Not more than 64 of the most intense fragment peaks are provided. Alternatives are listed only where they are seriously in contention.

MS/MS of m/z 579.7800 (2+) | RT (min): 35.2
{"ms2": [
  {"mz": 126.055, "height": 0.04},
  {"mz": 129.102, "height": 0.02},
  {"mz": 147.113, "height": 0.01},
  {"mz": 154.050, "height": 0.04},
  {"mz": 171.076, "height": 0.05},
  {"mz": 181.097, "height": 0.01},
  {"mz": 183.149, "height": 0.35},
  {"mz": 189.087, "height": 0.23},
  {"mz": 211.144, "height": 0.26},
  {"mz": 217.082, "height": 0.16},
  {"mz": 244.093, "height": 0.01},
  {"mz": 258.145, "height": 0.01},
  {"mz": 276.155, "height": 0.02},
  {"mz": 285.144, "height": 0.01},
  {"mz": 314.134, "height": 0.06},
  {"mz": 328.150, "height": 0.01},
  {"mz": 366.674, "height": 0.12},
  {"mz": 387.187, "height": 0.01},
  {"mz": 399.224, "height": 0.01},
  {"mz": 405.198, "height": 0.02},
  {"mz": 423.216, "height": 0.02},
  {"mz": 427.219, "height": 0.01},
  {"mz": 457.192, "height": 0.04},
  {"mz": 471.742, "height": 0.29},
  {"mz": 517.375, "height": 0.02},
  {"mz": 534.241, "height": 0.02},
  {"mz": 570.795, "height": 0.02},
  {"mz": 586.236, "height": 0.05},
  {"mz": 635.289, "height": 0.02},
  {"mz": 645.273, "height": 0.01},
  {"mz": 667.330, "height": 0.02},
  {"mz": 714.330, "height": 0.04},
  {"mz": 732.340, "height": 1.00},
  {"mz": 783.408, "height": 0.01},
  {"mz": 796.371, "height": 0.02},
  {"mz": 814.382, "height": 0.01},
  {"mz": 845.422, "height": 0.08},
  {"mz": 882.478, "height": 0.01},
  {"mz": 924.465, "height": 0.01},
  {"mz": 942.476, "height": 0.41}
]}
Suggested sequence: SEPLPTEEEK (confident)
Modified residues: none
Theoretical neutral mass: 1157.5452 Da
Precursor error: +0.2 ppm
Explained intensity: 93%
Backbone bonds with an ion: 8 of 9
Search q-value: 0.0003
Protein: protein disulfide-isomerase (PDI1, A0A1D8PR99)
Species: Candida albicans
Order not fixed by the main ion series: S1-E2
What each peak is:
y1 +K 147.113
y2 +E 276.155
y3 +E 405.198
y4 +E 534.241
y5 +T 635.289
y6 +P 732.340
y6++ 366.674
y7 +L 845.422
y7++ 423.216
y8 +P 942.476
y8++ 471.742
b2 +SE 217.082
b3 +P 314.134
b4 +L 427.219
y1-H2O 129.102
y2-H2O 258.145
y3-H2O 387.187
y6-H2O 714.330
y8-H2O 924.465
a2 189.087
a4 399.224
int(PL-CO) 183.149
int(PL) 211.144
int(PTE) 328.150
int(PTEE) 457.192
int(PTEEE) 586.236
int(PLPTEE) 667.330

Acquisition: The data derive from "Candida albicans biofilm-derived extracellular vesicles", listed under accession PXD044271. Sample: Candida albicans. Sample details: strain: SC5314; material: biofilm-derived extracellular vesicles; medium: RPMI 1640 with HEPES; time: 48 h biofilm growth. Digest: trypsin. Spectra from Q Exactive HF.